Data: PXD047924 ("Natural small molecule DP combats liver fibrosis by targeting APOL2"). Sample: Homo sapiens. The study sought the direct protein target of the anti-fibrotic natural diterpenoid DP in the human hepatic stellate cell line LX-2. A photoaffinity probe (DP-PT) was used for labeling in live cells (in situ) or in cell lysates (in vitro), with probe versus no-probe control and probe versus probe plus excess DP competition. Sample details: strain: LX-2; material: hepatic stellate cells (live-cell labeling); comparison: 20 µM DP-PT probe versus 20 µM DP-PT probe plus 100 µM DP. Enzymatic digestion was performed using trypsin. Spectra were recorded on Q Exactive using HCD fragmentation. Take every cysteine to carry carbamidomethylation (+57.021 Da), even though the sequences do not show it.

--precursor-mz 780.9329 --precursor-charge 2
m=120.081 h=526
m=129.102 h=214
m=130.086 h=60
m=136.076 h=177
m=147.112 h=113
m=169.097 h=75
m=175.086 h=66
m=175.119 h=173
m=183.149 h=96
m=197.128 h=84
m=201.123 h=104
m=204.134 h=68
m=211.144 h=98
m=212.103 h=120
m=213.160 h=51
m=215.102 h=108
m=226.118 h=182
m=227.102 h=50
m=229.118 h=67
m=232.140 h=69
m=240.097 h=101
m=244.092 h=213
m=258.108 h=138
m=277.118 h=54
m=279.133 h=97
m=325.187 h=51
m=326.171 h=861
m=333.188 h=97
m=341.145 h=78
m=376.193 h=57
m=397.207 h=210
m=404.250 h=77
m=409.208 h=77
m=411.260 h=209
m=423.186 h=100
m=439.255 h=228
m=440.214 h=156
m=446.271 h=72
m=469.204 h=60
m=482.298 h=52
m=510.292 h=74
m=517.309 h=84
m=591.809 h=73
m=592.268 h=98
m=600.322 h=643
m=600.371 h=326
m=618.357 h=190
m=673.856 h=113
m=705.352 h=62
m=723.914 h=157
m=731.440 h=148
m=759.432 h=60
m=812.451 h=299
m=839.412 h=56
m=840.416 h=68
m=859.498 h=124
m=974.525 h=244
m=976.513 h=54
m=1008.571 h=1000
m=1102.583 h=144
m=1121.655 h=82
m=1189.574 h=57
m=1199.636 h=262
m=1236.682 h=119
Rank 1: [Carbamyl]-APLDIPVPDPVKEK, very likely
Molecular formula: C71H117N17O22 | Monoisotopic mass: 1559.8559 Da | Precursor error: -3.0 ppm | Explained intensity: 39% | Bond coverage: 9 of 13 | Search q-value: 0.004 | Protein: Proteasome activator complex subunit 1 (PSME1, Q06323) | Protein positions: 59-72 | Precursor neutral mass: 1559.851 Da | Stretches of unproven order: P6-V7, P8-D9, P10-V11, K12-E13
Marked peaks: 129.102 [y1-H2O]; 130.086 [y1-NH3]; 147.112 [y1]; 212.103 [b2]; 325.187 [b3]; 326.171 [internal PLD]; 404.250 [y3]; 409.208 [internal PVPD]; 439.255 [internal PLDI]; 440.214 [b4]; 600.371 [y5]; 723.914 [y13^2]; 812.451 [y7]; 1008.571 [y9]; 1121.655 [y10]; 1236.682 [y11]